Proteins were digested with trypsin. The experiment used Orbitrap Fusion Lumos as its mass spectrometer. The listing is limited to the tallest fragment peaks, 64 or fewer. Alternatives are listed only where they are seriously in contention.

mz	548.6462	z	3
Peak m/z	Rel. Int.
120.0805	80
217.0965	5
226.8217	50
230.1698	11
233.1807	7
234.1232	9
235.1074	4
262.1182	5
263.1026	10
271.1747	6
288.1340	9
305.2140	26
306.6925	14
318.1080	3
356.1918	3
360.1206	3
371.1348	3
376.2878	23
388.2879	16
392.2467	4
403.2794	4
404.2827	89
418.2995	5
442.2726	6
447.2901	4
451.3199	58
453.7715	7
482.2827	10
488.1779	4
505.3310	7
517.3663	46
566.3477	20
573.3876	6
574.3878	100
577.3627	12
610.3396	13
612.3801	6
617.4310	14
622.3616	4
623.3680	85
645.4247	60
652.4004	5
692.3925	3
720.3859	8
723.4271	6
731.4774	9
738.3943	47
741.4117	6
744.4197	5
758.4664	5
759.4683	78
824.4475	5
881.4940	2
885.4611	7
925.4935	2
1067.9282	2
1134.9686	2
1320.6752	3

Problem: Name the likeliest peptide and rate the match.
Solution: {"[TMTpro]-VLGANFDGS[Formyl]K[TMTpro]": 0.90}

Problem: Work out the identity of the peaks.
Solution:
  574.3878 b3+
  404.2827 b1+
  623.3680 y3+
  120.0805 F immonium
  759.4683 b5+
  645.4247 b4+
  451.3199 y1+
  738.3943 y4+
  517.3663 b2+
  305.2140 whole tag
  376.2878 a1+
  566.3477 y2+
  617.4310 a4+
  263.1026 internal FD
  234.1232 internal NF-CO
  731.4774 a5+
  720.3859 y4-H2O+
  885.4611 y5+
  262.1182 internal NF
  235.1074 internal FD-CO
  356.1918 internal LGAN

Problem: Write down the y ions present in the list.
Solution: y1, y2, y3, y4 and y5.

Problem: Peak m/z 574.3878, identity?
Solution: At m/z 574.3878: b3+, corresponding to the first 3 residues (VLG), charge 1+.